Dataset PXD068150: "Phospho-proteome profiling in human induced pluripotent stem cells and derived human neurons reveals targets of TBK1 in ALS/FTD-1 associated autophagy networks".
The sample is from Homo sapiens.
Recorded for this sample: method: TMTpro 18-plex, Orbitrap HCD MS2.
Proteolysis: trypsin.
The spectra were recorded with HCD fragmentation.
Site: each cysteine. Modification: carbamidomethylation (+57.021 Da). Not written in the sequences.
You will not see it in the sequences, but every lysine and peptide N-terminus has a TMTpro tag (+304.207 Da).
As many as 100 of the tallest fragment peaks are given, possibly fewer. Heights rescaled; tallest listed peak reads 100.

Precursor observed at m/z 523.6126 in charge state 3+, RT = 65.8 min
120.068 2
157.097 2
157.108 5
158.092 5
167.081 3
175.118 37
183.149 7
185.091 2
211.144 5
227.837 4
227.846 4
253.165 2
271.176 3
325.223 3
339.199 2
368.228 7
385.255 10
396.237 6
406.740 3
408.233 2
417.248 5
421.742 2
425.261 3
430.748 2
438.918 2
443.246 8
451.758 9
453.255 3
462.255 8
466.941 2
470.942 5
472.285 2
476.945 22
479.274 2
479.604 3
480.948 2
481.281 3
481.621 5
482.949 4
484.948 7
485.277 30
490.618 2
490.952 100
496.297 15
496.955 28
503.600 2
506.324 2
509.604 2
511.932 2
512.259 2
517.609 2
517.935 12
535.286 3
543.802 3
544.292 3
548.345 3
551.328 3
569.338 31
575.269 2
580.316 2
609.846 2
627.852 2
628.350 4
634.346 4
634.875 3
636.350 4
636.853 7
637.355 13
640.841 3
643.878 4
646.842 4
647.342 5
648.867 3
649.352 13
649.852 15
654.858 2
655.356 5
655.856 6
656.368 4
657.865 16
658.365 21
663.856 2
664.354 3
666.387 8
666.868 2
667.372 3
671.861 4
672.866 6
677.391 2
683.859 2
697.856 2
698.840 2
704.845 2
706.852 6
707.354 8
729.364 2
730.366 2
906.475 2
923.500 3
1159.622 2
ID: SRERS[+79.9663]PSPLR - high
Molecular formula: C56[13C]7H111N20[15N]2O22P
Calculated monoisotopic mass: 1567.8156 Da
Bonds covered: 7 of 9
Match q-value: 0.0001
Protein match: Calcium-regulated heat-stable protein 1 (CARHSP1, Q9Y2V2)
Protein's organism: Homo sapiens
Precursor neutral mass: 1567.816 Da
Assignments: 490.952 parent-98^3, 175.118 y1, 569.338 y5, 517.935 parent-17^3, 385.255 y3, 451.758 b5-98^2, 462.255 y8-98^2, 368.228 y3-17, 417.248 b4^2, 158.092 y1-17, 157.108 y1-18, 543.802 b7-98^2, 548.345 b2, 551.328 y5-18, 923.500 y8-98, 271.176 y2-17, 648.867 b9-98^2, 517.609 parent-18^3, 339.199 b3^2, 472.285 y4, 677.391 b3, 697.856 b9^2